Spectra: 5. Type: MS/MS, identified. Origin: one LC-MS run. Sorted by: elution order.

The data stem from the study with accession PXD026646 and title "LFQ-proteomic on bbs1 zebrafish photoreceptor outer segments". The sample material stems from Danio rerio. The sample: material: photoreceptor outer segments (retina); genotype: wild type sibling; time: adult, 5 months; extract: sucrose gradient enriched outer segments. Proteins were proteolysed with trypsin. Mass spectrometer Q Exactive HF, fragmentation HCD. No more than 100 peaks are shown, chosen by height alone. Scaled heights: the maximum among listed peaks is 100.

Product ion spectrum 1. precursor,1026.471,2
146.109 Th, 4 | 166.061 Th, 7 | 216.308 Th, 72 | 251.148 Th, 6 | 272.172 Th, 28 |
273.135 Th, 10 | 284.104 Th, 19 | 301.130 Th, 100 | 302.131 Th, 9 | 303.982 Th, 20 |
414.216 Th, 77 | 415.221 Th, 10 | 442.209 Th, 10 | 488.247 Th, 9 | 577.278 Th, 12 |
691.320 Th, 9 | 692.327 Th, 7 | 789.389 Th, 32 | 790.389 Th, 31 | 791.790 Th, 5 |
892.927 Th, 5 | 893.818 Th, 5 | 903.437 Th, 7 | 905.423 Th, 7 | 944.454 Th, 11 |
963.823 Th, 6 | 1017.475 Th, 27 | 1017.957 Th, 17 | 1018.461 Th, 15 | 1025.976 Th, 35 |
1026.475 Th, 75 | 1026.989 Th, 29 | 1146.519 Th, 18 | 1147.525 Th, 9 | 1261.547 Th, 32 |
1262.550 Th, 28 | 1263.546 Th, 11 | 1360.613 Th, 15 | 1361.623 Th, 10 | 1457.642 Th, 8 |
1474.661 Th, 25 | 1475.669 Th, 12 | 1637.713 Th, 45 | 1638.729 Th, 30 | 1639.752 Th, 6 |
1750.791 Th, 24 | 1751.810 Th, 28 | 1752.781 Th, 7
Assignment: YHIYNVDENNPGFSEPR selected as M+1, 99%
Formula: C91H127N25O30
Matched intensity: 63%
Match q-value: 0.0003
Source protein: G protein-coupled receptor kinase (grk1a, Q1XHM0)
Organism: Danio rerio
Labelled peaks: int(HI) (251.148); y(2) (272.172); a(2) (273.135); b(2) (301.130); b(2) iso1 (302.131); b(3) (414.216); b(3) iso1 (415.221); y(4) (488.247); b(4) (577.278); b(5) (691.320); b(5) iso1 (692.327); y(7) (789.389); y(7) iso1 (790.389); y(8) (903.437); b(7) (905.423); y(9) (1017.475); y(10) (1146.519); y(10) iso1 (1147.525); y(11) (1261.547); y(11) iso1 (1262.550); y(11) iso2 (1263.546); y(12) (1360.613); y(12) iso1 (1361.623); y(13)-NH3 (1457.642); y(13) (1474.661); y(13) iso1 (1475.669); y(14) (1637.713); y(14) iso1 (1638.729); y(15) (1750.791)

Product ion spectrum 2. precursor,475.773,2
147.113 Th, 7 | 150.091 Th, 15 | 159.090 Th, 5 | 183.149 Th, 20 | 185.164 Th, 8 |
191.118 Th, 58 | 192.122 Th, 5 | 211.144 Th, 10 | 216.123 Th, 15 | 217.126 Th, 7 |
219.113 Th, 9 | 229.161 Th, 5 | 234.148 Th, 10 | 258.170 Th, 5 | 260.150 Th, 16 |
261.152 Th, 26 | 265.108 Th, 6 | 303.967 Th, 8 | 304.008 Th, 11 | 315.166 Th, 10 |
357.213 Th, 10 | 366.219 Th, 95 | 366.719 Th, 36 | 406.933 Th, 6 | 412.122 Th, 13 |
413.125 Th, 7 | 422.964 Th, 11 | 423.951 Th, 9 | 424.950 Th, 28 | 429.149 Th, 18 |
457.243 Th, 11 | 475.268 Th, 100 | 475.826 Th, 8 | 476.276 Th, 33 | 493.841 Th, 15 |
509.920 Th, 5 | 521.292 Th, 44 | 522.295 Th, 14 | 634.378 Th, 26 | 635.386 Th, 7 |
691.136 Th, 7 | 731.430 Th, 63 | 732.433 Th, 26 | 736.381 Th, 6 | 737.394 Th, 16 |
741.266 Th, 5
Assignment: AFPLSSLSK selected as M+1, 99%
Formula: C44H72N10O13
Matched intensity: 53%
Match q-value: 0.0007
Source protein: YjeF N-terminal domain-containing 3 (yjefn3, Q1LVI2)
Organism: Danio rerio
Labelled peaks: y(1) (147.113); int(PL-CO) (183.149); a(2) (191.118); a(2) iso1 (192.122); int(PL) (211.144); b(2) (219.113); y(2) (234.148); y(5)++ (261.152); y(7)-H2O++ (357.213); y(7)++ (366.219); y(7)++ iso1 (366.719); y(5) (521.292); y(5) iso1 (522.295); y(6) (634.378); y(6) iso1 (635.386); y(7) (731.430); y(7) iso1 (732.433)

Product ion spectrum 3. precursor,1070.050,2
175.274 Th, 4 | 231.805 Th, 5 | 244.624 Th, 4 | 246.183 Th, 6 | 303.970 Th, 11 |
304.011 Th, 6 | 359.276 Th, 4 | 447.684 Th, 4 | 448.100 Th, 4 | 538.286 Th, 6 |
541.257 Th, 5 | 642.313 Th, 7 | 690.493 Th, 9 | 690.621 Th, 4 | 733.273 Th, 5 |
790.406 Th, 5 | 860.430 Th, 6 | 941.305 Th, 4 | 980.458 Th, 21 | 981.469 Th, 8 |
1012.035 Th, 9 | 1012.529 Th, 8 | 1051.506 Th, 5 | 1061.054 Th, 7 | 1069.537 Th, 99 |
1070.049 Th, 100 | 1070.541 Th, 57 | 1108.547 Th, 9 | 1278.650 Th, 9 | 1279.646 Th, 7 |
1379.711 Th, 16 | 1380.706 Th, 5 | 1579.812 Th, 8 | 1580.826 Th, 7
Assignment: DGLSSVTVTGLKPETDYEVK selected as M+1, 90%
Formula: C93H152N22O35
Matched intensity: 52%
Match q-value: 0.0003
Source protein: Neural cell adhesion molecule 1b isoform X1 (ncam1b, A0A8M3B0V3)
Organism: Danio rerio
Labelled peaks: y(2) (246.183); y(4) (538.286); b(6)-H2O (541.257); b(7)-H2O (642.313); y(14)++ (790.406); b(9) (860.430); y(8) (980.458); y(8) iso1 (981.469); y(19)++ (1012.035); y(19)++ iso1 (1012.529); precursor-NH3++ (1061.054); precursor++ (1069.537); y(9) (1108.547); y(11) (1278.650); y(11) iso1 (1279.646); y(12) (1379.711); y(12) iso1 (1380.706); y(14) (1579.812); y(14) iso1 (1580.826)

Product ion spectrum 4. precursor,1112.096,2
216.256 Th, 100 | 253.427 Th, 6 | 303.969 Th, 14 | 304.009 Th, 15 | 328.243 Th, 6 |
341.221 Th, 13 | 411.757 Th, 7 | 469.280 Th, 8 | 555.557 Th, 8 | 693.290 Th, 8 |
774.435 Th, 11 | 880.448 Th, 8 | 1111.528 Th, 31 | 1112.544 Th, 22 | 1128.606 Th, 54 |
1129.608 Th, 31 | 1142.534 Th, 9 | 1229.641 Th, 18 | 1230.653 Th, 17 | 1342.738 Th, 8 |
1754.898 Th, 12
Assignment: VLQAGPENALTPAWGQEVTLK selected as M+1, 90%
Formula: C100H160N26O31
Matched intensity: 41%
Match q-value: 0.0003
Source protein: peptidylprolyl isomerase (fkbp16, A0AB13AB38)
Organism: Danio rerio
Labelled peaks: b(3) (341.221); b(5) (469.280); y(7) (774.435); b(9) (880.448); y(10) (1128.606); y(10) iso1 (1129.608); y(11) (1229.641); y(11) iso1 (1230.653); y(12) (1342.738)

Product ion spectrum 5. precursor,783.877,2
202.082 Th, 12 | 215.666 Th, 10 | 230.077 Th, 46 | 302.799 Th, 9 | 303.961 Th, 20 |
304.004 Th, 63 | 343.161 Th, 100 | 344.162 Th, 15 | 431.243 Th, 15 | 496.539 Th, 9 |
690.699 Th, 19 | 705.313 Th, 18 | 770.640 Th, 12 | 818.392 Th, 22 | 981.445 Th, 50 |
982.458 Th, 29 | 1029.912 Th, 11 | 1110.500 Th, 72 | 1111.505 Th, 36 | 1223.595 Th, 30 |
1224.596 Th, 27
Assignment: NDLLEYINC(cam)HFK selected as M+1, 99%
Formula: C70H104N18O21S
Matched intensity: 71%
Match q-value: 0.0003
Source protein: Mitochondrial-processing peptidase subunit beta (uqcrc1, Q6PBH6)
Organism: Danio rerio
Labelled peaks: a(2) (202.082); b(2) (230.077); b(3) (343.161); b(3) iso1 (344.162); y(3) (431.243); y(5) (705.313); y(6) (818.392); y(7) (981.445); y(8) (1110.500); y(8) iso1 (1111.505); y(9) (1223.595); y(9) iso1 (1224.596)